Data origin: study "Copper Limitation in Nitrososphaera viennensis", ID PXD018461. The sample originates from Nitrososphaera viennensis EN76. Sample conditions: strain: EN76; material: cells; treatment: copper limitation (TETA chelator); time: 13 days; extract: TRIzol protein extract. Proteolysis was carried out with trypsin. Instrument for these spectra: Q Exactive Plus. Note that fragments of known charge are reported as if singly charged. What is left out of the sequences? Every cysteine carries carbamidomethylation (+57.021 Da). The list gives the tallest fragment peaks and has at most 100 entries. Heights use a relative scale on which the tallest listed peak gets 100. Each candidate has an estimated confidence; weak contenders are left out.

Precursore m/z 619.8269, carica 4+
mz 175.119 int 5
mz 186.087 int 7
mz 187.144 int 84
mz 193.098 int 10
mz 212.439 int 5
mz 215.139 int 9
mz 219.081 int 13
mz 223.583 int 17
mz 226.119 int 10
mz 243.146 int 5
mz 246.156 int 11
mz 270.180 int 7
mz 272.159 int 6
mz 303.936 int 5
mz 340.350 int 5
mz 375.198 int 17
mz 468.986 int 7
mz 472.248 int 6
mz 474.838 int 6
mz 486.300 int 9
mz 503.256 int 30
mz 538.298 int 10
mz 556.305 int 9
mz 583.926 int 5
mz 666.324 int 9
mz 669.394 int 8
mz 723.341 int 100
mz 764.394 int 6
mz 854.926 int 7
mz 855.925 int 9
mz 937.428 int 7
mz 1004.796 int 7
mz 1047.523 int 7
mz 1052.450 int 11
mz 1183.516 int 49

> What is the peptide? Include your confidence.
TLGVGQIVVALNKMDDVGYQEAR (99%)

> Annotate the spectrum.
175.119 y1 | 186.087 int GQ | 187.144 a2 | 215.139 b2 | 243.146 int NK | 246.156 y2 | 270.180 int LGV | 272.159 b3 | 375.198 y3 | 503.256 y4 | 538.298 b6-H2O | 556.305 b6 | 666.324 y5 | 669.394 b7 | 723.341 y6 | 854.926 y15++ | 937.428 y8 | 1052.450 y9 | 1183.516 y10

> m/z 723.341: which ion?
m/z 723.341 corresponds to y6, i.e. the last 6 residues (GYQEAR), charge 1+.

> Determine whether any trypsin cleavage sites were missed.
1, after K13.